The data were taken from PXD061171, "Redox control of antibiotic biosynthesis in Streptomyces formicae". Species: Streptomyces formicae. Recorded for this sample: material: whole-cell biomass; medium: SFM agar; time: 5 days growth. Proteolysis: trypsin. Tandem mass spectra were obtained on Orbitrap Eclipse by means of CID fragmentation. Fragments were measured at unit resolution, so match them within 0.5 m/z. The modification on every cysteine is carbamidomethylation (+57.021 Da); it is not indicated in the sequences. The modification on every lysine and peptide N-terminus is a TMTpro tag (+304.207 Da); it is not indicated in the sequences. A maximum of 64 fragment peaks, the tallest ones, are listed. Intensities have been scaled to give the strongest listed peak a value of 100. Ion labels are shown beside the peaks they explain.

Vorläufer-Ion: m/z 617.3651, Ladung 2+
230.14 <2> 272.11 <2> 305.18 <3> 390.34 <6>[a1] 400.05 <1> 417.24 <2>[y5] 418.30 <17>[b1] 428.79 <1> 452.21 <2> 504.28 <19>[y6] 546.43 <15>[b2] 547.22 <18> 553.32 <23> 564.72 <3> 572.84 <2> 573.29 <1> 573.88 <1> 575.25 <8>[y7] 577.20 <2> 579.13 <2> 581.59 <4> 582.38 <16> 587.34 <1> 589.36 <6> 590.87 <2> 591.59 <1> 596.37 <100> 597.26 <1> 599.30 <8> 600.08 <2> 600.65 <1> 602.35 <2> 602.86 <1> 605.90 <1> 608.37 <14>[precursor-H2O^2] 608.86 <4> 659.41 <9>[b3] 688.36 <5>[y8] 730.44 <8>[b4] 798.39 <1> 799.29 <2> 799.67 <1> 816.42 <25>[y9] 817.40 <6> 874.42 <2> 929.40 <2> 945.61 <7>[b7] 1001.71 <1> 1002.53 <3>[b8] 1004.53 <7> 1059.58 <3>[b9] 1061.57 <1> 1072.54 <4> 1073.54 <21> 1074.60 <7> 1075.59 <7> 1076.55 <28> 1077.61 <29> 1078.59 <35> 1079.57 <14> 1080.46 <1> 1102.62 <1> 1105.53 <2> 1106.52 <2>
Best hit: IQIASGAGGR
Reliability: confident
Error: -0.4 ppm
Bond coverage: 8 of 9
Protein's organism: Streptomyces formicae
Neutral mass: 1232.716 Da